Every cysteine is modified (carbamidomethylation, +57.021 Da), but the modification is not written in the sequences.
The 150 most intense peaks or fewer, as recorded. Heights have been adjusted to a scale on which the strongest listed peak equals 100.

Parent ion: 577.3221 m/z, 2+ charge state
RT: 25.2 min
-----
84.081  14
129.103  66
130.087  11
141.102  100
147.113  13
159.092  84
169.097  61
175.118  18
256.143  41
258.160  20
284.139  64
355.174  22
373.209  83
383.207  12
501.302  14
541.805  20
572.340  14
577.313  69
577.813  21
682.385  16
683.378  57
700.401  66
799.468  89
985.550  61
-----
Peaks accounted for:
y1: 147.113
y3: 373.209
y4: 501.302
y5: 572.340
y6: 700.401
y7: 799.468
y8: 985.550
y9++: 541.805
b2: 169.097
b3: 355.174
y1-H2O: 129.103
y1-NH3: 130.087
y6-H2O: 682.385
y6-NH3: 683.378
a2: 141.102
int PW-CO: 256.143
int PW: 284.139
int PWV: 383.207
imm(K-NH3): 84.081
imm(W): 159.092
Interpretation: APWVQAKPEK [confident]
Calculated mass: 1152.6291 Da
Mass error: +0.4 ppm
Intensity explained: 88%
Cleavages seen: 8 of 9
Measured neutral mass: 1152.630 Da
Stretches of unproven order: P8-E9

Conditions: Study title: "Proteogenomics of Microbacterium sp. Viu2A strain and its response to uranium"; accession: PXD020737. The analysed material came from Microbacterium sp. Sample conditions: strain: Viu2A. The proteins underwent trypsin digestion. Spectrometer: Q Exactive HF.